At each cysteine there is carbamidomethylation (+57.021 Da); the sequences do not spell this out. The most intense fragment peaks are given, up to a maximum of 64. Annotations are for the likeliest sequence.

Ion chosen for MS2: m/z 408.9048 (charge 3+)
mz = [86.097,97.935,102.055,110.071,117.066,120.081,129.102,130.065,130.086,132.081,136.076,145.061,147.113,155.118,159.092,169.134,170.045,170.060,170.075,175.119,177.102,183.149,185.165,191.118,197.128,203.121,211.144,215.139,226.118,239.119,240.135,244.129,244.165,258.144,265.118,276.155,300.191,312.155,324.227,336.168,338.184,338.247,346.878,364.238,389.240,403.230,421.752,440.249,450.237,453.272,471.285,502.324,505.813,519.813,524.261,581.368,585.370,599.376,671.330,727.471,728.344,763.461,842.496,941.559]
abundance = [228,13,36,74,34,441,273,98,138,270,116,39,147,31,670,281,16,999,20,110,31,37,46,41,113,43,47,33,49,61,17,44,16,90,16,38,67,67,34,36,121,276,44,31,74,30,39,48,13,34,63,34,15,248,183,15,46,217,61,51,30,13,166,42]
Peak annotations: Imm-W = 159.092; y1-H2O = 129.102; y9²⁺ = 519.813; Imm-L/I = 86.097; y5 = 599.376; y7 = 842.496; y1 = 147.113; y1-NH3 = 130.086; y2-H2O = 258.144; y3 = 389.240; internal-PVD = 312.155; y5²⁺ = 300.191; y8²⁺ = 471.285; y6 = 727.471; internal-PVDK = 440.249; y9³⁺ = 346.878; y8 = 941.559; y7²⁺ = 421.752; y2 = 276.155; Imm-E = 102.055; internal-PLLE = 453.272; y4 = 502.324; internal-PLL = 324.227; y6²⁺ = 364.238; prec-NH3³⁺ = 403.230; y5-H2O = 581.368
Shortlist:
1) WPVDKPLLEK 0.99
Molecular formula: C59H93N13O15; Calculated monoisotopic mass: 1223.6914 Da; Bond coverage: 9 of 9; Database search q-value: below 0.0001; Taxon: Nematostella vectensis; Neutral mass: 1223.693 Da

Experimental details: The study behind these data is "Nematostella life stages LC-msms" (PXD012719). The sample comes from Nematostella vectensis. Proteolysis was carried out with trypsin. Acquisition: HCD on Q Exactive.